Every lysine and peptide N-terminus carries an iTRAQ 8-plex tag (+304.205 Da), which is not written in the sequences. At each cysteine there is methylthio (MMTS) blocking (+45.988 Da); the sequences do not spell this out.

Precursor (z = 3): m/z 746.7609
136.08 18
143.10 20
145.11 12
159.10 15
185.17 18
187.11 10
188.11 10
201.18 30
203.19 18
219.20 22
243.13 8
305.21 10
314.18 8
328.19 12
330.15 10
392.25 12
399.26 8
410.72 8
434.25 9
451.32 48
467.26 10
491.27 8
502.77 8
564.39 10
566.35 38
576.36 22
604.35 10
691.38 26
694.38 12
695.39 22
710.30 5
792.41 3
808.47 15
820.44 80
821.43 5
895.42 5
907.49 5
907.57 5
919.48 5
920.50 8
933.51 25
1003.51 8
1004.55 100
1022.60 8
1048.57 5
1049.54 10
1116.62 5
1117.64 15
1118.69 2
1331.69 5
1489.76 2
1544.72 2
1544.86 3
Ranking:
* SLADELALVDVLEDK - 0.99
Calculated monoisotopic mass: 2237.2616 Da
Precursor mass error: -0.3 ppm
Explained intensity: 54%
Backbone bonds with an ion: 11 of 14
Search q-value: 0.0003
Taxon: Homo sapiens
Measured neutral mass: 2237.261 Da
Order taken from the database: L2-A3, V9-V11
Interpreted peaks: 1004.55 = b7 | 820.44 = b5 | 451.32 = y1 | 566.35 = y2 | 691.38 = b4 | 933.51 = b6 | 576.36 = b3 | 695.39 = y3 | 808.47 = y4 | 1117.64 = b8 | 392.25 = b1 | 305.21 = whole tag | 243.13 = internal EL | 502.77 = y6-H2O^2

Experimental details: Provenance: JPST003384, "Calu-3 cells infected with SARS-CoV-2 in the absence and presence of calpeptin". The sample was sourced from Homo sapiens. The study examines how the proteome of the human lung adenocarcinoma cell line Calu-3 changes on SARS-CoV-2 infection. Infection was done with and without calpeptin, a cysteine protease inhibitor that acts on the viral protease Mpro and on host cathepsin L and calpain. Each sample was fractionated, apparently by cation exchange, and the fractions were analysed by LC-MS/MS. Sample details: strain: Calu-3; material: cells. Digestion of the proteins employed trypsin. Recorded on TripleTOF 5600.